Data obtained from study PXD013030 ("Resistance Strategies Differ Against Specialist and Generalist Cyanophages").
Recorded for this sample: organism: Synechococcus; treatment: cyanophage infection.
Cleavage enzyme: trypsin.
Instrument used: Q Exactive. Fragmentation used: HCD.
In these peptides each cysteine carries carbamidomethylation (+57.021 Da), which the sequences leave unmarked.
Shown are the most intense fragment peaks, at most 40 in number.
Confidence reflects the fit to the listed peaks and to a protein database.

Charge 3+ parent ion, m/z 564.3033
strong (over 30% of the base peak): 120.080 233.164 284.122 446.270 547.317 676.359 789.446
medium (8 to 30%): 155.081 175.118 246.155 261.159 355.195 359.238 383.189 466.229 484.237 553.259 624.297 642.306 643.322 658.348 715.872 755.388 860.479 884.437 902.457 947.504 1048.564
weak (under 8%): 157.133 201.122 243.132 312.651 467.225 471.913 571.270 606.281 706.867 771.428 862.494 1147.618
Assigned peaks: nothing assigned
Putative peptide: not identified